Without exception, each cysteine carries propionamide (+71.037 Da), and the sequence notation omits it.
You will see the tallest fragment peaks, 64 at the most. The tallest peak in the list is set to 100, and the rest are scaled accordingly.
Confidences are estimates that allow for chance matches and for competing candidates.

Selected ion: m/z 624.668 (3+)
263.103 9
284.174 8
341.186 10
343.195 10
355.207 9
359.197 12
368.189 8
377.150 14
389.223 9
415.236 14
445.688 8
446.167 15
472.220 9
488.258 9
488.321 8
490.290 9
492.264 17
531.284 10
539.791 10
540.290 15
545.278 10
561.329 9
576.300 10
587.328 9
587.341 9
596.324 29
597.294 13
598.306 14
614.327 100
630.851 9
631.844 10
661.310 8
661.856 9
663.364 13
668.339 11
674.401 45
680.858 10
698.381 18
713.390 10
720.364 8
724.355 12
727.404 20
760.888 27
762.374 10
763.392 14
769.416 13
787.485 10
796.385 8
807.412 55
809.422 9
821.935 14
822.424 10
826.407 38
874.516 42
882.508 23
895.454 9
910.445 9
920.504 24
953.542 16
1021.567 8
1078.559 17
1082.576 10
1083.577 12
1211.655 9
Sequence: VEFATLQEALAHALTEK picked at isotope +1 (low, 50%); alternatively VEFATLQ(+0.98)EALAHALTEK (very low, 35%); alternatively other (very low, 15%)
Species: Homo sapiens; Precursor neutral mass: 1870.982 Da (M+1 peak)
Interpreted peaks under the best match: 882.508 y8; 698.381 y6; 953.542 y9; 821.935 y15(2+); 769.416 y7; 359.197 y3-H2O; 1083.577 y10+i; 1082.576 y10; 341.186 y6-NH3(2+); 561.329 y5; 490.290 y4

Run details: The sample analysed here came from Homo sapiens. Sample details: material: cerebral cortex; clinical group: Alzheimer disease; extract: sarkosyl-insoluble fraction. Peptides were generated by digestion with trypsin. Mass spectrometer used: timsTOF Pro.